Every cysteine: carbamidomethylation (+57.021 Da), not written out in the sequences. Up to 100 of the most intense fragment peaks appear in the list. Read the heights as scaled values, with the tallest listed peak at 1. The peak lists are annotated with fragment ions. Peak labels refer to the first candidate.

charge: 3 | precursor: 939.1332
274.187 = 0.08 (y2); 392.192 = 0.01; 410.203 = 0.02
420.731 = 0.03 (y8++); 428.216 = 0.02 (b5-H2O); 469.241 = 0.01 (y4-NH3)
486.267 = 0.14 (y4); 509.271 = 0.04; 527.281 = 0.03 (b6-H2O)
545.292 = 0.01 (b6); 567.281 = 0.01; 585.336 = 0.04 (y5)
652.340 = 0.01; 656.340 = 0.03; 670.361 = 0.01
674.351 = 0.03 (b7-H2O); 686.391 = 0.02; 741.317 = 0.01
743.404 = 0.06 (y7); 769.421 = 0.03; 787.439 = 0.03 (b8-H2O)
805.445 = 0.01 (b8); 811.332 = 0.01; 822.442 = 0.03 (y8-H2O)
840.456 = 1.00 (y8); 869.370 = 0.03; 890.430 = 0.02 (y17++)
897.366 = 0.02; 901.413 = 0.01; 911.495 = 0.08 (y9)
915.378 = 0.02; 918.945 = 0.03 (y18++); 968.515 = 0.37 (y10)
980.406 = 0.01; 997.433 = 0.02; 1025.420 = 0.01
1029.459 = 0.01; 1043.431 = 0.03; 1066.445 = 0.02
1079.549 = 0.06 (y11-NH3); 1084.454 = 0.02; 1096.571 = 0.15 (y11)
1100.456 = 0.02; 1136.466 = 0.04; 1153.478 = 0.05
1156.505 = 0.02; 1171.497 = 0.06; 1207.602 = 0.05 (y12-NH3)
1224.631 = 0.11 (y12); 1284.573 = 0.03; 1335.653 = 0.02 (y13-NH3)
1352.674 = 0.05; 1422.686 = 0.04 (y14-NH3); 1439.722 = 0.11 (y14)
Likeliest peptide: GSTVTVFISSGPDQSQQQGAPGTVPDVR (confidence 0.99)
PTMs: none | Molecular formula: C119H191N35O44 | Error: -0.2 ppm | Share of listed intensity explained: 78% | Bonds covered: 14 of 27 | Organism: Clavibacter nebraskensis | Measured neutral mass: 2814.378 Da | Stretches of unproven order: G1-V6, F7-I8, P12-Q14, S15-Q16, G22-T23, P25-D26, V27-R28

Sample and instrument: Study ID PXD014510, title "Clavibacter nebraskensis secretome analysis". Species sampled: Clavibacter nebraskensis NCPPB 2581. Secretomes of a highly aggressive and a weakly aggressive Clavibacter nebraskensis strain were compared after growth in host (corn) and non-host (tomato) xylem sap. The design crosses two strains with two xylem sap media, with biological replicates, analysed by bottom-up proteomics. Experimental condition: material: bacterial secretome; strain: DOAB232 (weakly aggressive); medium: tomato xylem sap (non-host). The protease here was trypsin. Mass spectrometer used: Q Exactive.